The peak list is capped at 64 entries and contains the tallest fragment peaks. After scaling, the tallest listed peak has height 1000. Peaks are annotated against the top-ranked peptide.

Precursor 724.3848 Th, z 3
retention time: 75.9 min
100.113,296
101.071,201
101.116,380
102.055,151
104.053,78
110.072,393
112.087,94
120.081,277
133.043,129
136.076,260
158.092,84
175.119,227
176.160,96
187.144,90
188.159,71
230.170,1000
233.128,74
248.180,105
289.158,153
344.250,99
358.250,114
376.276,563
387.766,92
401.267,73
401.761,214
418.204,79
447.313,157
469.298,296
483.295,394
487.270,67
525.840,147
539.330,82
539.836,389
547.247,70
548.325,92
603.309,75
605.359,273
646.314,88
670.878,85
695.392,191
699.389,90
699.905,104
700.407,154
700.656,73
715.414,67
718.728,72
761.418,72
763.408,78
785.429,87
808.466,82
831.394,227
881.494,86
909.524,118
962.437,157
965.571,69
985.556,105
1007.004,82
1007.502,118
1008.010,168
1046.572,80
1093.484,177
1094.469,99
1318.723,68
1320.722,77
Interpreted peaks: 101.071 Q immonium, 102.055 E immonium, 104.053 M immonium, 112.087 R-17 immonium, 136.076 Y immonium, 158.092 y1-17, 175.119 y1, 230.170 intact tag, 289.158 y2, 358.250 b3^2, 401.761 b4^2, 418.204 y3, 483.295 b5^2, 539.836 b6^2, 547.247 y4, 605.359 b7^2, 646.314 y5, 670.878 b8^2, 699.389 b9^2, 763.408 b10^2, 831.394 y7, 962.437 y8, 965.571 b5, 1093.484 y9
Possible sequences:
* (tmt)-K(tmt)GASYLMMGQVEENR (99%)
Mass error: +2.1 ppm; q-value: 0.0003; Protein: Procollagen C-endopeptidase enhancer (PCOLCE, A0A8C0YXT5); Position in protein: 428-442; Taxon: Canis lupus; Precursor neutral mass: 2170.133 Da; Residues the ladder does not order: K1-A3

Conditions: Derived from Canis lupus familiaris. Sample conditions: material: cerebrospinal fluid. The proteins were cleaved with trypsin. Tandem mass spectra were obtained on Q Exactive Plus.